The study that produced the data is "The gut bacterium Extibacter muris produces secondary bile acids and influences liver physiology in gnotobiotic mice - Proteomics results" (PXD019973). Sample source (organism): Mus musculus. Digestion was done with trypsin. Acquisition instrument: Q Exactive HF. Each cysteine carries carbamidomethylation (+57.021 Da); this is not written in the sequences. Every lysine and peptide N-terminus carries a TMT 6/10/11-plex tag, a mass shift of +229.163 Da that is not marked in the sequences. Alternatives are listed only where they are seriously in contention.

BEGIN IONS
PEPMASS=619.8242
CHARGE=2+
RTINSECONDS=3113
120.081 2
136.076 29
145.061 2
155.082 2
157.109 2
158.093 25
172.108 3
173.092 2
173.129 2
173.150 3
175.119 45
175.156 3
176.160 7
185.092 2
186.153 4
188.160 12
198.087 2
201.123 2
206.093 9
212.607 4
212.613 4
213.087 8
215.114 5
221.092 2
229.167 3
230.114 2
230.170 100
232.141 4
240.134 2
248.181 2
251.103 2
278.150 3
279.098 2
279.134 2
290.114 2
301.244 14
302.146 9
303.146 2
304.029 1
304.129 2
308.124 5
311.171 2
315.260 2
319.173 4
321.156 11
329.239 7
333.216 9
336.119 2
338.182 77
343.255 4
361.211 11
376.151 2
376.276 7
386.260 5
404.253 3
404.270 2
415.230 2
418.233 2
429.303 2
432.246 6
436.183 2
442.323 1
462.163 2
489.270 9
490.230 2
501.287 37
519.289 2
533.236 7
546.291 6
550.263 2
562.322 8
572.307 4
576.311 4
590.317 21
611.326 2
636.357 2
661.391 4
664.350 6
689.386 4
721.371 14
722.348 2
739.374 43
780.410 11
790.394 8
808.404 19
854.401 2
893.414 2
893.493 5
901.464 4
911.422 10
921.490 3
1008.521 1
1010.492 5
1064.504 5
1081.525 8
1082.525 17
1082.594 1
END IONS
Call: MAGTVPDYR (prob. 99%)
Modified residues: only the fixed ones; Calculated mass: 1237.6328 Da; Intensity explained: 49%; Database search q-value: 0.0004; Protein match: Glycine N-acyltransferase-like protein (Gm4952, Q5FW57)
Peak labels: 136.076 -> immonium Y | 157.109 -> y1-H2O | 158.093 -> y1-NH3 | 175.119 -> y1 | 230.114 -> int. AGT | 230.170 -> cleaved tag | 321.156 -> y2-NH3 | 333.216 -> a1 | 338.182 -> y2 | 361.211 -> b1 | 376.151 -> int. PDY | 404.253 -> a2 | 432.246 -> b2 | 436.183 -> y3-NH3 | 489.270 -> b3 | 533.236 -> y4-NH3 | 550.263 -> y4 | 562.322 -> a4 | 572.307 -> b4-H2O | 590.317 -> b4 | 661.391 -> a5 | 689.386 -> b5 | 901.464 -> b7